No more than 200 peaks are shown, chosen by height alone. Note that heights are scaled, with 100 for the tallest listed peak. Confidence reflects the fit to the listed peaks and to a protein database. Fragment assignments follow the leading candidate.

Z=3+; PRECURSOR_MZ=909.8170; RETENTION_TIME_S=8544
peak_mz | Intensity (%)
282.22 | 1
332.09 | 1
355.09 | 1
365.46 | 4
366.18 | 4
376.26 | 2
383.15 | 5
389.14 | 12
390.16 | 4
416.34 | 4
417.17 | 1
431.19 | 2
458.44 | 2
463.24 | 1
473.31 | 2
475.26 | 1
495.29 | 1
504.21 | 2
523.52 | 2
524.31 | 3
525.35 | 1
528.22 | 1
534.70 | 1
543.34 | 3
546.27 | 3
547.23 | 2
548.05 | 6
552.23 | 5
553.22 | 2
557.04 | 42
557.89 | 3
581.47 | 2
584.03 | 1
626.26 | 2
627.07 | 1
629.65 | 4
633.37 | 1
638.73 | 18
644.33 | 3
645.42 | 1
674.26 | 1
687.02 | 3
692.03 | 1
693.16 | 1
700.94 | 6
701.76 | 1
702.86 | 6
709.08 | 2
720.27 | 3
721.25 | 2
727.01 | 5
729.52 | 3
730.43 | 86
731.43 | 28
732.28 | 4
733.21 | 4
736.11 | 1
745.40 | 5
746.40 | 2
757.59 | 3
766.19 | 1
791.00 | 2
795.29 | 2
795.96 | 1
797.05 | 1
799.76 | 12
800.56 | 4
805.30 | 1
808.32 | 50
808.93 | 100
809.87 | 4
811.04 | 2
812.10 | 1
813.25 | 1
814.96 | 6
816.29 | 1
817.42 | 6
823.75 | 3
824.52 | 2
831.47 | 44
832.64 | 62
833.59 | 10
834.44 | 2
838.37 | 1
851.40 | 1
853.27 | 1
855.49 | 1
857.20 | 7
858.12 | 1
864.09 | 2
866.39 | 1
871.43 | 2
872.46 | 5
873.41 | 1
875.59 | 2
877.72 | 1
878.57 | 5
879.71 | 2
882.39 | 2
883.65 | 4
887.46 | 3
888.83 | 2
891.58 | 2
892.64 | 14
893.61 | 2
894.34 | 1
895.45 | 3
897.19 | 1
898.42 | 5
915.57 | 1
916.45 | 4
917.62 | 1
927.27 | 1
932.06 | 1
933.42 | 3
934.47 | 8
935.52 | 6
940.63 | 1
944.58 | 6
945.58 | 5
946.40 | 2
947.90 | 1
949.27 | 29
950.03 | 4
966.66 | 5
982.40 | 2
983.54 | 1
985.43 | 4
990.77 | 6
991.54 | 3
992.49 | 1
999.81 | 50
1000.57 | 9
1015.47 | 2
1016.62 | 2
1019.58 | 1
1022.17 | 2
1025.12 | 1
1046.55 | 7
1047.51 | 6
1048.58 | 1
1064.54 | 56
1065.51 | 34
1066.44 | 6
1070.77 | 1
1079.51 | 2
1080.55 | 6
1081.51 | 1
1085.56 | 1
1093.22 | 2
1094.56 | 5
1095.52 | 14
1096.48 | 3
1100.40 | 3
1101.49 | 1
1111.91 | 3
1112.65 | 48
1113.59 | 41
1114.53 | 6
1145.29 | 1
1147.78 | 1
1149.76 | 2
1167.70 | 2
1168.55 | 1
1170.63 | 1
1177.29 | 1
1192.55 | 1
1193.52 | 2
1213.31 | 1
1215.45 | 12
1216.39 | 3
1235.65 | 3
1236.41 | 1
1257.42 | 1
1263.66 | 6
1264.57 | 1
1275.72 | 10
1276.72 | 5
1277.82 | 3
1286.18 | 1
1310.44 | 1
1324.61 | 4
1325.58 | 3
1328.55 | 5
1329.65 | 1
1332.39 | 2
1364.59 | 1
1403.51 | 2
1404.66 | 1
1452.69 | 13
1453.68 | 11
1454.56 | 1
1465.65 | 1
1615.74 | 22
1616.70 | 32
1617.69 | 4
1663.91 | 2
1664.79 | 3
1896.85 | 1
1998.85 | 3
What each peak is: 376.26 -> y1, 730.43 -> y4, 831.47 -> y5, 944.58 -> y6, 1112.65 -> y8, 557.04 -> y8^2+, 1275.72 -> y9, 638.73 -> y9^2+, 832.64 -> y12^2+, 1093.22 -> y17^2+, 543.34 -> b3, 644.33 -> b4, 745.40 -> b5, 933.42 -> b7, 1064.54 -> b8, 1324.61 -> b10, 1452.69 -> b11, 727.01 -> b11^2+, 1615.74 -> b12, 808.32 -> b12^2+, 892.64 -> b14^2+, 949.27 -> b15^2+, 999.81 -> b16^2+, 1095.52 -> y8-17, 1046.55 -> b8-18, 799.76 -> b12-18^2+ or b12-17^2+, 645.42 -> b4 isotope, 731.43 -> y4 isotope, 746.40 -> b5 isotope, 1065.51 -> b8 isotope, 1096.48 -> y8-17 isotope, 1113.59 -> y8 isotope, 1276.72 -> y9 isotope, 1325.58 -> b10 isotope, 1453.68 -> b11 isotope
Leading candidate: (tmt)-ELATTSTMPYQYPALTPEQK(tmt) (firm, 99%)
Precursor mass error: +1.8 ppm
Share of listed intensity explained: 56%
Cleavages seen: 12 of 19
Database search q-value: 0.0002
Order not shown by the fragments: E1-A3, S6-T7, P9-Y10, P13-A14, P17-Q19

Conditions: The sample comes from Homo sapiens. The sample was digested using trypsin. Spectra were acquired by CID fragmentation; the instrument was Orbitrap Fusion Lumos. MS2 resolution: low (0.5 m/z tolerance).